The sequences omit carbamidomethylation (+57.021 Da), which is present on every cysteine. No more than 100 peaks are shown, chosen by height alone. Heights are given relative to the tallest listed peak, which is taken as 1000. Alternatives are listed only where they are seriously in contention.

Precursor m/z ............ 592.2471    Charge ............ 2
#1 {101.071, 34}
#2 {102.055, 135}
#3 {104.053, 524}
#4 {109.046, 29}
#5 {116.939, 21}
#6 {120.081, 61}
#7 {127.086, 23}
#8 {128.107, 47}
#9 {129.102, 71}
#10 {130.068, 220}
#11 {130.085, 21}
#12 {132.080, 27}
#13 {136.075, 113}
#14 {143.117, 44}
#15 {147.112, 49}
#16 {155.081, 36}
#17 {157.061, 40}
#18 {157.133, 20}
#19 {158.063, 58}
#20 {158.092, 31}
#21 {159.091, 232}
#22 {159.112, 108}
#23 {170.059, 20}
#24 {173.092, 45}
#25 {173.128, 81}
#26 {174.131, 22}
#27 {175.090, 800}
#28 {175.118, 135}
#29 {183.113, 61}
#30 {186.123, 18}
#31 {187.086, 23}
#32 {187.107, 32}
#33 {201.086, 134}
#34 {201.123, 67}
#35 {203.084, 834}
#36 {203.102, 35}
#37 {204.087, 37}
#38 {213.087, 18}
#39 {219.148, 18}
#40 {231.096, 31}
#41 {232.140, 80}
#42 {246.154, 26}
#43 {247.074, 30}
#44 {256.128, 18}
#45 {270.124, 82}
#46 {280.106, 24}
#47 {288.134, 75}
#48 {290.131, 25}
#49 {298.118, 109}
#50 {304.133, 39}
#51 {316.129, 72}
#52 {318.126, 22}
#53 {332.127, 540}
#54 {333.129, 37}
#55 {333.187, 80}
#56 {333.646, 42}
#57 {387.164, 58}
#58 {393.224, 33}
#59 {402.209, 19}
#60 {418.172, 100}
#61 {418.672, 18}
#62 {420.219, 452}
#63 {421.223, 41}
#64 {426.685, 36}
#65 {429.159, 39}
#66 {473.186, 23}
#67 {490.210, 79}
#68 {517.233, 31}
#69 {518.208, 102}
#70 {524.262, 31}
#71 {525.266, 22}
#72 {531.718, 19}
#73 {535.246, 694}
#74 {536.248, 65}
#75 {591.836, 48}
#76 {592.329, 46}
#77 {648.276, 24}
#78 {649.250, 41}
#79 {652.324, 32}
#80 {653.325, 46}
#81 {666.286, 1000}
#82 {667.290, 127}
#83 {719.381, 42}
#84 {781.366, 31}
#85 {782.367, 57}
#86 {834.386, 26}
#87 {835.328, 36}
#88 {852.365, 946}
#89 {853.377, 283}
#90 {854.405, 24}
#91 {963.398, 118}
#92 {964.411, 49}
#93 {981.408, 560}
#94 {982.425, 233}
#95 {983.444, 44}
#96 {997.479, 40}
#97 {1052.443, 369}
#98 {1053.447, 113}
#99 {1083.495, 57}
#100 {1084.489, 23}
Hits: {"MAEWMDSTGR": "99%"}
PTMs: none
Mass error: -0.1 ppm
Explained intensity: 76%
Backbone bonds with an ion: 9 of 9
Protein match: Histidine--tRNA ligase, cytoplasmic (AXG93_3415s1320, A0A176WGV7)
Position in protein: 392-401
Observed mass: 1182.480 Da
Ions assigned: immonium E at 102.055, immonium M at 104.053, y1-NH3 at 158.092, immonium W at 159.091, internal AE-CO at 173.092, a2 at 175.090, y1 at 175.118, internal AE at 201.086, b2 at 203.084, b2+i at 204.087, y2 at 232.140, internal MD at 247.074, internal EW-CO at 288.134, internal WM-CO at 290.131, internal EW-H2O at 298.118, a3 at 304.133, internal EW at 316.129, internal WM at 318.126, b3 at 332.127, b3+i at 333.129, y3 at 333.187, y6²⁺ at 333.646, internal AEW at 387.164, y4-H2O at 402.209, y7-NH3²⁺ at 418.172, y7-NH3²⁺+i at 418.672, y4 at 420.219, y4+i at 421.223, y7²⁺ at 426.685, a4 at 490.210, y5-H2O at 517.233, b4 at 518.208, y5 at 535.246, y5+i at 536.248, y6-H2O at 648.276, b5 at 649.250, y6 at 666.286, y6+i at 667.290, y7 at 852.365, y8-H2O at 963.398, y8 at 981.408, y9 at 1052.443, y9+i at 1053.447

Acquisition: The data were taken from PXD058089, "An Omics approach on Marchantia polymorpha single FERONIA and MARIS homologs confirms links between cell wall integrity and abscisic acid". Species sampled: Marchantia polymorpha. The sample: run type: fraction series; material: thallus with rhizoids; pooled conditions: Tak-1, Tak-2, Mpfer-1, Mpmri-1; extract: strong cation exchange fractionation; fraction: SCX fraction 7. For digestion, trypsin was used. Tandem mass spectra were obtained on Q Exactive Plus by means of HCD fragmentation.